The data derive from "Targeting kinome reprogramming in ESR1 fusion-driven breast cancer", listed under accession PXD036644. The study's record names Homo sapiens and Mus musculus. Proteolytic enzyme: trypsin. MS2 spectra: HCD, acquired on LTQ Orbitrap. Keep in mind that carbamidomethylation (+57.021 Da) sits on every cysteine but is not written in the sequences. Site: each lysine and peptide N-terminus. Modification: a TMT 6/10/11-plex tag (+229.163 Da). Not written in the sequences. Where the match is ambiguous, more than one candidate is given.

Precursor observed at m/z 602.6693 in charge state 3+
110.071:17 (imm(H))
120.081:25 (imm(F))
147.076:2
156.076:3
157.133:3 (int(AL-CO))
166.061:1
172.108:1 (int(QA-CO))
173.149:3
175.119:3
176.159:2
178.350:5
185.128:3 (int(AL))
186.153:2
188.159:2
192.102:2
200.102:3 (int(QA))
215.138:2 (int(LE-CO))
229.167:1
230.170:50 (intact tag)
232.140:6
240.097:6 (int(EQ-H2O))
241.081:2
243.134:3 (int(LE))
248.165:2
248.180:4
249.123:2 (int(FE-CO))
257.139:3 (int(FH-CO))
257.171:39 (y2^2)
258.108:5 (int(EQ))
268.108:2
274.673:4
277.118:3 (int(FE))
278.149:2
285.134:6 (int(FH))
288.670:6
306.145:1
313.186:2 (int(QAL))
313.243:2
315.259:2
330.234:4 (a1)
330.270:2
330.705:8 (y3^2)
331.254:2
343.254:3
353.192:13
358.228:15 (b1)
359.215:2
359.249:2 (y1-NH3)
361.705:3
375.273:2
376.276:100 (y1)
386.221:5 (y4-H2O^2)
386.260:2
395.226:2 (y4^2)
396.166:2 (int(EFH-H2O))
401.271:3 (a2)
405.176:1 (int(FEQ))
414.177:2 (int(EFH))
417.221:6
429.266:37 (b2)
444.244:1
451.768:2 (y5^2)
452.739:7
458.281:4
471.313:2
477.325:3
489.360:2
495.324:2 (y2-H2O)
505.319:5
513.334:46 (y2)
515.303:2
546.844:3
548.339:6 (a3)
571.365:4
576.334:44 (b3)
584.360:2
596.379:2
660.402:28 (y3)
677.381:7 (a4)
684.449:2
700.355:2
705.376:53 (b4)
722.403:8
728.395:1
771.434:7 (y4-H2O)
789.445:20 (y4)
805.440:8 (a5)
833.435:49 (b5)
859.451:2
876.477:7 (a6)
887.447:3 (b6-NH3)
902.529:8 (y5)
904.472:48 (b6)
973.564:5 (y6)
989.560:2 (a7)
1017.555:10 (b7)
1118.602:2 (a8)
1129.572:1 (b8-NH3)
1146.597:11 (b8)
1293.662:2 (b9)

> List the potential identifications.
QAFEQALEFHK
Conf.: near certain
Alternatives: n/a

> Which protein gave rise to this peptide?
AT-rich interactive domain-containing protein 4B (ARID4B, Q4LE39, Homo sapiens), residues 247 to 257.

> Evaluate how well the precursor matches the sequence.
Calculation gives m/z 602.6699, hence an error of -0.9 ppm.